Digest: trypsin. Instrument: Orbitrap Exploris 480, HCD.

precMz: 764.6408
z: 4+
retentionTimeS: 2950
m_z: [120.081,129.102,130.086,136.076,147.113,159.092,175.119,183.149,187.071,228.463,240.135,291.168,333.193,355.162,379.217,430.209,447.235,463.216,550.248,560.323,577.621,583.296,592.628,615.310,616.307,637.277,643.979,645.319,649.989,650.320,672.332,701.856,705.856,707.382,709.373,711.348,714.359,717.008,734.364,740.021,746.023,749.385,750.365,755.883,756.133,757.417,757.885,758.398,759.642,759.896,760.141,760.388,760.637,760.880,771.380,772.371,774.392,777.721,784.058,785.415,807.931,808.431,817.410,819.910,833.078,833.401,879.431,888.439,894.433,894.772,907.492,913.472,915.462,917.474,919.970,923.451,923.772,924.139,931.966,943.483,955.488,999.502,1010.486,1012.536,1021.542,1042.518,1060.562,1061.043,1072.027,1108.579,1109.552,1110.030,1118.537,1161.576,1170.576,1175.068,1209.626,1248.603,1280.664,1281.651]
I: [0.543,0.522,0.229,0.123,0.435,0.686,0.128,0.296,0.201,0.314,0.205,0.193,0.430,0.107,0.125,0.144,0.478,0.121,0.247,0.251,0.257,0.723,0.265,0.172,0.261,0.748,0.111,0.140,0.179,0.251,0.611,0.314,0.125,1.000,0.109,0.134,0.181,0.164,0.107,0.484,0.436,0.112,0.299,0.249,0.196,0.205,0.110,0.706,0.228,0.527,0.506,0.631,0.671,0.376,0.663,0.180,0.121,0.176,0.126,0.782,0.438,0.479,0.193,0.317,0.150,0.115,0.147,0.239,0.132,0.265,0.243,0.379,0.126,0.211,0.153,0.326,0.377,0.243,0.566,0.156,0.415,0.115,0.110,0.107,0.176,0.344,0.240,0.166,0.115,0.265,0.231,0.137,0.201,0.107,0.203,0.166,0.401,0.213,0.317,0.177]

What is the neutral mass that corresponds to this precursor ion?
It is 3054.534 Da, since (m/z − 1.00728) × 4 gives that value.

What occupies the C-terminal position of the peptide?
Lysine, symbol K.

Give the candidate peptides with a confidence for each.
1) LRESEGLQEQKENPHATSNSIFINWK (0.90)

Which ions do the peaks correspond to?
120.081 (immonium F), 129.102 (y1-H2O), 130.086 (y1-NH3), 147.113 (y1), 159.092 (immonium W), 187.071 (internal EG), 333.193 (y2), 430.209 (y3-NH3), 447.235 (y3), 560.323 (y4), 592.628 (b15(3+)), 615.310 (b5), 616.307 (b16(3+)), 649.989 (b17(3+)), 650.320 (b17(3+) M+1), 672.332 (b6), 705.856 (b12-NH3(2+)), 707.382 (y5), 709.373 (y12(2+)), 714.359 (b12(2+)), 717.008 (b19(3+)), 746.023 (b20(3+)), 749.385 (y13-NH3(2+)), 757.417 (a7), 757.885 (y13(2+)), 760.141 (parent-H2O(4+)), 760.388 (parent-NH3(4+)), 760.637 (parent-NH3(4+) M+1), 771.380 (b13(2+)), 785.415 (b7), 819.910 (b14(2+)), 879.431 (y15(2+)), 888.439 (b15(2+)), 913.472 (b8), 943.483 (y16(2+)), 1021.542 (y8), 1042.518 (b9), 1072.027 (y18(2+)), 1108.579 (y9), 1110.030 (b20-NH3(2+)), 1118.537 (b20(2+)), 1170.576 (b10), 1175.068 (b21(2+)), 1209.626 (y10), 1248.603 (b22(2+)), 1280.664 (y11), 1281.651 (b11-NH3)

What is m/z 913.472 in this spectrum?
The signal at m/z 913.472 corresponds to b8, namely the first 8 residues (LRESEGLQ), charge 1+.

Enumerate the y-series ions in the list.
y1, y2, y3, y4, y5, y8, y9, y10, y11, y12, y13, y15, y16 and y18.

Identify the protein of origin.
Testis-expressed protein 10 (TEX10, Q9NXF1), residues 245 to 270.